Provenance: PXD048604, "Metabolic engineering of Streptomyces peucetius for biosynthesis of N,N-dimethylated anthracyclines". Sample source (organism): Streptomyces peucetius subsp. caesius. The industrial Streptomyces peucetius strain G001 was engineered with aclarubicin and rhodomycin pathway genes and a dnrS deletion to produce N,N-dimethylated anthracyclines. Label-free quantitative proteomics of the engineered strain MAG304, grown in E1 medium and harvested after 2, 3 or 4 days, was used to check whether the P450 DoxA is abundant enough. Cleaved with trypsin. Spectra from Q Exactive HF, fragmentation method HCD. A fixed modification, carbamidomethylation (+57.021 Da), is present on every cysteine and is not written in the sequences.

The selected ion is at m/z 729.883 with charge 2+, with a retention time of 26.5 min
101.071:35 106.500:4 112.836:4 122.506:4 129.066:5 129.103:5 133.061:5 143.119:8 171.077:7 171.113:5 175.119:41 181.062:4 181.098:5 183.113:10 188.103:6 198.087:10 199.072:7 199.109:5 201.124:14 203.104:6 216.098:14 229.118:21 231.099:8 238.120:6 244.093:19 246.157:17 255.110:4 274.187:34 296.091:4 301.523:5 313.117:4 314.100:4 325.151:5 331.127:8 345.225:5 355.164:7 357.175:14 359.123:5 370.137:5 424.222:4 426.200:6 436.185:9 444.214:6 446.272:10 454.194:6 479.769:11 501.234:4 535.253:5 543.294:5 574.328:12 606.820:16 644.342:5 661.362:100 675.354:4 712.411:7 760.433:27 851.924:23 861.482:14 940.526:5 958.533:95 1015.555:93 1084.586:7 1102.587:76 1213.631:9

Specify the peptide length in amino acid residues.
Residues: 14.

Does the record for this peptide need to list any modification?
No, none.

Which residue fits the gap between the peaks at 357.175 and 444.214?
Subtraction gives 87.039, which matches the residue mass of serine (S) (87.032).

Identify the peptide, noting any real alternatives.
LDQSGPTVSQTVAR
Confidence: very high, 99%

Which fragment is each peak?
101.07 is imm(Q), 143.12 is int(VA-CO), 171.11 is int(VA), 175.12 is y1, 181.10 is int(PT-H2O), 188.10 is int(QS-CO), 198.09 is int(QS-H2O), 199.11 is int(PT), 201.12 is a2, 216.10 is int(QS), 229.12 is b2, 244.09 is int(DQ), 246.16 is y2, 313.12 is int(DQS-H2O), 331.13 is int(DQS), 345.23 is y3, 357.18 is b3, 426.20 is b4-H2O, 444.21 is b4, 446.27 is y4, 479.77 is y9^2, 501.23 is b5, 574.33 is y5, 606.82 is y12-H2O^2, 644.34 is y6-NH3, 661.36 is y6, 760.43 is y7, 861.48 is y8, 940.53 is y9-H2O, 958.53 is y9, 1015.56 is y10, 1084.59 is y11-H2O, 1102.59 is y11, 1213.63 is y12-NH3

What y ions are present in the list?
y1, y2, y3, y4, y5, y6, y7, y8, y9, y10 and y11.